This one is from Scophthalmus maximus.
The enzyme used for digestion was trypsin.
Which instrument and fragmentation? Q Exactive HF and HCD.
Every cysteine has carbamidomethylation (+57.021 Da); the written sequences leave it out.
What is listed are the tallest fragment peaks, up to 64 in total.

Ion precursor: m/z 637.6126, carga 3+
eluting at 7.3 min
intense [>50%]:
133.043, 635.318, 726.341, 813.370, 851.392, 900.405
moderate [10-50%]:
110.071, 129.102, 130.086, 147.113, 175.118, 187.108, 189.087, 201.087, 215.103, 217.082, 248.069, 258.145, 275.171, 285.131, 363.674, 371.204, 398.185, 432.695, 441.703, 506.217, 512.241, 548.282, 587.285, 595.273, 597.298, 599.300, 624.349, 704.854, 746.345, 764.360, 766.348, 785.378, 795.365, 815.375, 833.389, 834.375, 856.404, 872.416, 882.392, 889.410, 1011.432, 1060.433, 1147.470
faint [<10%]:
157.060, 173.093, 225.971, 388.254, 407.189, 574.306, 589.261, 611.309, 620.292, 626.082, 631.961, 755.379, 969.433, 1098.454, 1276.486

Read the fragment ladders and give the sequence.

A neutral mass of 1909.816 Da follows from the precursor at m/z 637.6126 with charge 3+.

y-ion ladder, read starting at the C-terminus, from H2O plus a proton (19.018):
y1 147.113: +128.095 = K
y2 275.171: +128.058 = Q
y3 388.254: +113.083 = L/I
y4 548.282: +160.028 = C(+57.02)
y5 635.318: +87.036 = S
y6 764.360: +129.042 = E
y7 851.392: +87.032 = S
y8 1011.432: +160.040 = C(+57.02)
y9 1098.454: +87.022 = S
Whole peptide (MH+) minus the last y ion: 812.37 = a stretch of undetermined residues

b ions: N-terminus first, starting mass one proton (1.007):
b2 215.103: +214.096 = a mass that would fit D + V
b3 371.204: +156.101 = R
b5 597.298: +226.094 = a mass that would fit E + P
b6 726.341: +129.043 = E
b7 813.370: +87.029 = S
b8 900.405: +87.035 = S
b9 1060.433: +160.028 = C(+57.02)
b10 1147.470: +87.037 = S

These steps get as far as {214.096}R{226.094}ESSCSESCLQK, leaving the gaps open. Each L may be isoleucine.

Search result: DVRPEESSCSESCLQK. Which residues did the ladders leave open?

- DV: calculated 214.095, observed 214.096
- PE: calculated 226.095, observed 226.094
The peptide's calculated mass is 1909.815 Da.

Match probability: 0.99
Interpreted peaks:
851.392 y7
133.043 imm(C(cam))
726.341 b6
635.318 y5
900.405 b8
813.370 b7
147.113 y1
764.360 y6
1011.432 y8
187.108 a2
882.392 b8-H2O
795.365 b7-H2O
597.298 b5
441.703 b8-H2O++
129.102 y1-H2O
371.204 b3
275.171 y2
398.185 b7-H2O++
130.086 y1-NH3
506.217 y8++
785.378 a7
258.145 y2-NH3
215.103 b2
548.282 y4
1060.433 b9
217.082 int ES
363.674 b6++
872.416 a8
833.389 y7-H2O
248.069 int SC
746.345 y6-H2O
189.087 int ES-CO
1147.470 b10
388.254 y3
407.189 b7++
1098.454 y9